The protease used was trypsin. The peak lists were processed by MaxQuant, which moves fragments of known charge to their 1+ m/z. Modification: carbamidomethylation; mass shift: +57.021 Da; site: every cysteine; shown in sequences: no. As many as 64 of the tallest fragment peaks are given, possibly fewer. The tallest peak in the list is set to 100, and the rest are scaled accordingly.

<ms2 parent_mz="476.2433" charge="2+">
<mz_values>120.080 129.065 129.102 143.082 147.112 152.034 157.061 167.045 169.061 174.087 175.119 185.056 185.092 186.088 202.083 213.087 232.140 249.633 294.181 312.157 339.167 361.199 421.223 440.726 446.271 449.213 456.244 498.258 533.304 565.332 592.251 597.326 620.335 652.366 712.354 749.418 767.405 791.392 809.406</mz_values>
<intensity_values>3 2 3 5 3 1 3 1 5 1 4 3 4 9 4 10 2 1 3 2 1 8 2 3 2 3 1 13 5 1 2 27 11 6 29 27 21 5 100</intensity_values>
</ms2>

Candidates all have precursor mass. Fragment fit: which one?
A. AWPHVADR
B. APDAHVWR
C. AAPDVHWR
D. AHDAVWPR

AAPDVHWR, labeled C.

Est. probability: 99%
Peak annotations:
809.41  y(6)
712.35  y(5)
597.33  y(4)
498.26  y(3)
213.09  int(PD)
361.20  y(2)
791.39  y(6)-H2O
143.08  b(2)
185.09  int(PD-CO)
175.12  y(1)
449.21  int(PDVH)
440.73  y(7)++
312.16  int(PDV)